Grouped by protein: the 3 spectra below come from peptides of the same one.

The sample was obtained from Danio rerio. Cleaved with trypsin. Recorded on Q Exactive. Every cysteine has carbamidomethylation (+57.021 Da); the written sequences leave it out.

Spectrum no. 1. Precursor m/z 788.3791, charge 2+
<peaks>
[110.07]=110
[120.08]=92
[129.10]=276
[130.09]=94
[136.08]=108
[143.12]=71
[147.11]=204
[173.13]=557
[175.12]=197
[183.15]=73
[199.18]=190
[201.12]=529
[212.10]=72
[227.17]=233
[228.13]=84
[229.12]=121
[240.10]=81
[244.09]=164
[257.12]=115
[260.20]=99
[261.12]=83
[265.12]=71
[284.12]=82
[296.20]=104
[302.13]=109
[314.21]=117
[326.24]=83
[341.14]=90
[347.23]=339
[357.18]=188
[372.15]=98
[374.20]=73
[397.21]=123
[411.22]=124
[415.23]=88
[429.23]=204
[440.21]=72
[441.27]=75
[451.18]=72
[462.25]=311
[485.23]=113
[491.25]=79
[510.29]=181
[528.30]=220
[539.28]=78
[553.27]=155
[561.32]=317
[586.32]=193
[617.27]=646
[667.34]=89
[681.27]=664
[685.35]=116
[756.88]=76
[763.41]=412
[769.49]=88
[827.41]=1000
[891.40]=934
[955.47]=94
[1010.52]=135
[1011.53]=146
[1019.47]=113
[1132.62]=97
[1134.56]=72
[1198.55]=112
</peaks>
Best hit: TVLDQQPIPM(ox)M(ox)DR [almost certain, 99%]
What each peak is: 827.41 y7-CH4SO, 891.40 y7, 681.27 y5, 617.27 y5-CH4SO, 173.13 a2, 201.12 b2, 429.23 b4, 175.12 y1, 357.18 int. LDQ, 411.22 b4-H2O, 314.21 b3, 685.35 b6, 485.23 int. LDQQ, 1198.55 y10-CH4SO, 296.20 b3-H2O, 372.15 int. DQQ, 667.34 b6-H2O, 539.28 b5-H2O

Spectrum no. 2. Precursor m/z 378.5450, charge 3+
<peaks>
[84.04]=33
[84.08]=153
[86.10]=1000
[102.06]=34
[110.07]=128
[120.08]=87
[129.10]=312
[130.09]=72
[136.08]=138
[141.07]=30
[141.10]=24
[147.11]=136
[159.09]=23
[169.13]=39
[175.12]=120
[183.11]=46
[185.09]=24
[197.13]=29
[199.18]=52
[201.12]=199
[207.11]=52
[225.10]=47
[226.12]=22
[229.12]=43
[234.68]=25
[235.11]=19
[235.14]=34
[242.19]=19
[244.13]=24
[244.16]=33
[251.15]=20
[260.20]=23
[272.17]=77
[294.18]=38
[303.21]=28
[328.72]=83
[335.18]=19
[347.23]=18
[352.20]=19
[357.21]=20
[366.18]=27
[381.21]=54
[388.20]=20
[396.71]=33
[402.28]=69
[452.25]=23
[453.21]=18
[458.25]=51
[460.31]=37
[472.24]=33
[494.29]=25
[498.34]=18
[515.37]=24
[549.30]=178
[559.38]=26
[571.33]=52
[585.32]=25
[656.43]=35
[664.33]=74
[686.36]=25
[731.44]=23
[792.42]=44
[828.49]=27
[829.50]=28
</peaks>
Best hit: LDIKDPASFK [almost certain, 99%]
What each peak is: 86.10 L/I immonium, 129.10 y1-H2O, 201.12 a2, 549.30 y5, 84.08 K-NH3 immonium, 147.11 y1, 120.08 F immonium, 664.33 y6, 130.09 y1-NH3, 381.21 y3, 207.11 int. SF-CO, 792.42 y7, 229.12 b2, 294.18 y2, 396.71 y7^2, 472.24 int. DIKD, 585.32 b5, 244.13 int. KD, 452.25 y4, 357.21 int. DIK, 388.20 y7-NH3^2, 242.19 int. IK, 235.11 int. SF

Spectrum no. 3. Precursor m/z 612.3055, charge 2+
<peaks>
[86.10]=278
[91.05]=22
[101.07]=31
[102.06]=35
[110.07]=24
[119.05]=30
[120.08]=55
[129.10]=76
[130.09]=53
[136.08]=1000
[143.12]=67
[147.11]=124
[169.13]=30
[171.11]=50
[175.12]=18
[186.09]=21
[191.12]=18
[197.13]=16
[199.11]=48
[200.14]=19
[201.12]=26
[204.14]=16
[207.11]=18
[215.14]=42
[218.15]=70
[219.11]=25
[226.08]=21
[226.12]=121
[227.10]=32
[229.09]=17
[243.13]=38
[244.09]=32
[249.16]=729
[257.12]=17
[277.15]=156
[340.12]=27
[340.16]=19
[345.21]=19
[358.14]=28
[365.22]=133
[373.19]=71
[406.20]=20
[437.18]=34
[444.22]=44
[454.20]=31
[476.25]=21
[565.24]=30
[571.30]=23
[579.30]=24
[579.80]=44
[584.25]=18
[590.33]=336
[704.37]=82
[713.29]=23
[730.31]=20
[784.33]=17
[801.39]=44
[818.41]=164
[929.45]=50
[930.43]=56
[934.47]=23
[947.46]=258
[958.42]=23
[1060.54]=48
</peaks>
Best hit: YLENNPQFAK [almost certain, 99%]
What each peak is: 136.08 Y immonium, 249.16 a2, 590.33 y5, 86.10 L/I immonium, 947.46 y8, 818.41 y7, 277.15 b2, 365.22 y3, 147.11 y1, 226.12 int. PQ, 704.37 y6, 129.10 y1-H2O, 373.19 int. PQF, 218.15 y2, 930.43 y8-NH3, 120.08 F immonium, 130.09 y1-NH3, 929.45 y8-H2O, 1060.54 y9, 444.22 int. PQFA, 801.39 y7-NH3, 215.14 int. LE-CO, 243.13 int. LE, 102.06 E immonium, 244.09 int. EN, 101.07 Q immonium, 454.20 int. NNPQ, 358.14 int. ENN, 340.12 int. ENN-H2O, 201.12 y2-NH3, 219.11 int. FA, 476.25 y4-NH3, 226.08 int. EN-H2O, 406.20 b3, 200.14 y2-H2O, 340.16 int. NPQ, 191.12 int. FA-CO, 229.09 int. NN

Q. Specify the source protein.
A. Phosphodiesterase (pde6c, Q6P4P8).

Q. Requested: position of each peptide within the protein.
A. YLENNPQFAK (10-19), LDIKDPASFK (39-48), TVLDQQPIPMMDR (749-761).

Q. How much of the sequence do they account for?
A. Of 852 residues, they cover 33 (4%).